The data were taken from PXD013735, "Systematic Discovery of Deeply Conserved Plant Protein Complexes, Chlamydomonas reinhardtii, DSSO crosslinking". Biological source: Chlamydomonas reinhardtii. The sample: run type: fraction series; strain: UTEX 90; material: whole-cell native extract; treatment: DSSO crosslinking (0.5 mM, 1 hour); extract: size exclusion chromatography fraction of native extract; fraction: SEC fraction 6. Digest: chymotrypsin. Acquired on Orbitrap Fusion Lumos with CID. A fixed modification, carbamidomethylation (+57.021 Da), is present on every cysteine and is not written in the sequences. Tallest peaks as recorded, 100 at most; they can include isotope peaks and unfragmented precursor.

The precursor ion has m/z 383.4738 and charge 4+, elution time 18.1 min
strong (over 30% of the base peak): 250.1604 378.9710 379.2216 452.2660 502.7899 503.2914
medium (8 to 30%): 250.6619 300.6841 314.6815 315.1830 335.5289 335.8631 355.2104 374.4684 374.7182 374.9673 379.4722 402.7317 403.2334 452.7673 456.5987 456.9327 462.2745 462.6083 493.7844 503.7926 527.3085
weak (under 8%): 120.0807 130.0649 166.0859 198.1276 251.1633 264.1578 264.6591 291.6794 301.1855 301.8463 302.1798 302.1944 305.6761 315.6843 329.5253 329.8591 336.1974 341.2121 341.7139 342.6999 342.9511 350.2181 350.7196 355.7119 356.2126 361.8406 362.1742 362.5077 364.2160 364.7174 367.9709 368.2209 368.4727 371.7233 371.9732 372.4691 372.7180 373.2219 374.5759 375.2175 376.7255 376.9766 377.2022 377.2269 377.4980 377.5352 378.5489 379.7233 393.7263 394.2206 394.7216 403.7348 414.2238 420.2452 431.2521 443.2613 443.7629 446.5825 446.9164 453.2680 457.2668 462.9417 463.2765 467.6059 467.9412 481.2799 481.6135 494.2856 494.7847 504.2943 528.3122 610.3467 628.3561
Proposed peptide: ARWITVQKQTKTA (near certain, 99%)
Modifications: none | Formula: C68H115N21O19 | Precursor mass error: -1.1 ppm | Matched intensity: 64% | Bond coverage: 6 of 12 | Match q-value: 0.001 | Organism: Chlamydomonas reinhardtii | Stretches of unproven order: A1-W3, Q7-Q9, T10-T12
Peaks accounted for:
420.2452	y4
402.7317	y7(2+)
452.2660	y8(2+)
301.8463	y8(3+)
502.7899	y9(2+)
335.5289	y9(3+)
414.2238	b3
527.3085	b4
264.1578	b4(2+)
628.3561	b5
314.6815	b5(2+)
364.2160	b6(2+)
481.2799	b12(3+)
301.1855	y3-H2O
393.7263	y7-H2O(2+)
394.2206	y7-NH3(2+)
443.2613	y8-H2O(2+)
493.7844	y9-H2O(2+)
610.3467	b5-H2O
305.6761	b5-H2O(2+)
355.2104	b6-H2O(2+)
378.9710	precursor-H2O(4+)
379.2216	precursor-NH3(4+)
264.6591	b4(2+) M+1
302.1798	y8(3+) M+1
315.1830	b5(2+) M+1
315.6843	b5(2+) M+2
335.8631	y9(3+) M+1
336.1974	y9(3+) M+2
355.7119	b6-H2O(2+) M+1
356.2126	b6-H2O(2+) M+2
364.7174	b6(2+) M+1
379.4722	precursor-NH3(4+) M+1
379.7233	precursor-NH3(4+) M+2
394.7216	y7-NH3(2+) M+1
403.2334	y7(2+) M+1
403.7348	y7(2+) M+2
443.7629	y8-H2O(2+) M+1
452.7673	y8(2+) M+1
453.2680	y8(2+) M+2
481.6135	b12(3+) M+1
494.2856	y9-H2O(2+) M+1
494.7847	y9-H2O(2+) M+2
503.2914	y9(2+) M+1
503.7926	y9(2+) M+2
504.2943	y9(2+) M+3
528.3122	b4 M+1